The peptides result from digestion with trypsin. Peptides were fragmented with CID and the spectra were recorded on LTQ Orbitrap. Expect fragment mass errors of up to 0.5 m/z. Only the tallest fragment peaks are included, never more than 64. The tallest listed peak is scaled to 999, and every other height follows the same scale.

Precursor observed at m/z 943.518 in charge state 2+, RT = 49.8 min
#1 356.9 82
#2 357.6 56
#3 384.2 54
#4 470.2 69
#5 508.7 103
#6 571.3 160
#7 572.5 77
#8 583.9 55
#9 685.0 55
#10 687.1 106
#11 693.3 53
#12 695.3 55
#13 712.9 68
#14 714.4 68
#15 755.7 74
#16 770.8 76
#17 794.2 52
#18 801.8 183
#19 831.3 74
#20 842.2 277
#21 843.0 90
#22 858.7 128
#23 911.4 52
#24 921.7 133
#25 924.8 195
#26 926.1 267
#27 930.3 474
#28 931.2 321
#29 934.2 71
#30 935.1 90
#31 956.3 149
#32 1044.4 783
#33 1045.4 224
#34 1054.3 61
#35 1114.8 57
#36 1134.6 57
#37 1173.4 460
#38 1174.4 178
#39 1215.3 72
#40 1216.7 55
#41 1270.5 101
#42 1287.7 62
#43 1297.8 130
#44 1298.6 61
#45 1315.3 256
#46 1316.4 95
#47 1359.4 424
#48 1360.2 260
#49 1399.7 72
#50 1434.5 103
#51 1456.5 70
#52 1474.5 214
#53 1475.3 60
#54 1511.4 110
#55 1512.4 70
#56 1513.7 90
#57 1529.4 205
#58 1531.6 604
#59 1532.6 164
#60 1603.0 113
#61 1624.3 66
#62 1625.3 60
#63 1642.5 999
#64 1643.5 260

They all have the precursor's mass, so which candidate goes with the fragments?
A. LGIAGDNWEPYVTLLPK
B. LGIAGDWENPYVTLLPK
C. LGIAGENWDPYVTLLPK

(B)
In terms of matched b and y ions, the counts are 15 for A, 19 for B and 15 for C.

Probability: 99%
Assignments: 356.9 y3; 470.2 y4; 571.3 y5; 930.3 y8; 1044.4 y9; 1173.4 y10; 1359.4 y11; 1474.5 y12; 1531.6 y13; 801.8 y14++; 858.7 y15++; 712.9 b7; 842.2 b8; 956.3 b9; 1315.3 b12; 1529.4 b14; 1642.5 b15; 1456.5 y12-H2O; 1511.4 b14-H2O; 384.2 a5; 934.2 precursor-H2O++; 572.5 y5 iso1; 931.2 y8 iso1; 1045.4 y9 iso1; 1174.4 y10 iso1; 1316.4 b12 iso1; 1360.2 y11 iso1; 1475.3 y12 iso1; 1512.4 b14-H2O iso1; 1532.6 y13 iso1; 1643.5 b15 iso1